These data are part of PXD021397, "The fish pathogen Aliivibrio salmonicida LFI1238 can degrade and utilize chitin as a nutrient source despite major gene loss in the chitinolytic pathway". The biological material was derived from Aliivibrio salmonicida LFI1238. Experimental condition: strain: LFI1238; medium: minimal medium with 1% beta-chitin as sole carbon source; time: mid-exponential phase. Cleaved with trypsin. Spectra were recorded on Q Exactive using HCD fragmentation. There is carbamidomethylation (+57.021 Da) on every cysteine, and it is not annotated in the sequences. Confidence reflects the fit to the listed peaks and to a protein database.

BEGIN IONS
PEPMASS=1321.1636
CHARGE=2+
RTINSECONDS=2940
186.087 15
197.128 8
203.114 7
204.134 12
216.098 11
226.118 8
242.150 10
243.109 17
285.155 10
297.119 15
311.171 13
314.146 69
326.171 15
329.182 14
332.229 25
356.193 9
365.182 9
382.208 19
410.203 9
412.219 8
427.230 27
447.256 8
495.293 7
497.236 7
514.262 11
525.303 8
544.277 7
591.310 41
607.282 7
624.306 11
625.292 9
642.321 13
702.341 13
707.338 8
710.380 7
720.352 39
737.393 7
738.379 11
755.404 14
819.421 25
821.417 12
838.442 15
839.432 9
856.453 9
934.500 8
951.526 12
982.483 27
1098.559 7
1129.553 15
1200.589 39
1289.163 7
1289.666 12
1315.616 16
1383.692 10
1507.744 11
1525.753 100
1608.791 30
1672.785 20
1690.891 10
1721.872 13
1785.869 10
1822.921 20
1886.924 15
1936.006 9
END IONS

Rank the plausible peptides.
ANQLSQLTLM(+15.99)PLDAFYVEGSDKGK
Confidence: 0.99

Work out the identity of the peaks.
  204.134 y2+
  332.229 y3+
  447.256 y4+
  591.310 y6+
  720.352 y7+
  819.421 y8+
  982.483 y9+
  1129.553 y10+
  1200.589 y11+
  1315.616 y12+
  1525.753 y14+
  1672.785 y15+
  1785.869 y16+
  1886.924 y17+
  186.087 b2+
  314.146 b3+
  427.230 b4+
  514.262 b5+
  642.321 b6+
  755.404 b7+
  856.453 b8+
  702.341 y7-H2O+
  1507.744 y14-H2O+
  1608.791 y15-CH4SO+
  1721.872 y16-CH4SO+
  1822.921 y17-CH4SO+
  1936.006 y18-CH4SO+
  297.119 b3-NH3+
  410.203 b4-NH3+
  497.236 b5-NH3+
  624.306 b6-H2O+
  625.292 b6-NH3+
  737.393 b7-H2O+
  738.379 b7-NH3+
  838.442 b8-H2O+
  839.432 b8-NH3+
  951.526 b9-H2O+
  1098.559 b10-H2O+
  1289.163 parent-CH4SO++
  216.098 int(SQ)
  242.150 int(QL)
  243.109 int(NQ)
  311.171 int(QLS-H2O)
  326.171 int(PLD)
  329.182 int(QLS)
  356.193 int(NQL)
  544.277 int(PLDAF)
  707.338 int(PLDAFY)
  1289.666 parent-CH4SO++ isotope

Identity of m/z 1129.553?
m/z 1129.553 = y10+; the last 10 residues (FYVEGSDKGK), charge 1+.

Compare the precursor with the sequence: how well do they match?
The calculated m/z is 1321.1625, so the error is +0.8 ppm.

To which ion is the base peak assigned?
m/z 1525.753 corresponds to y14+, i.e. the last 14 residues (PLDAFYVEGSDKGK), charge 1+.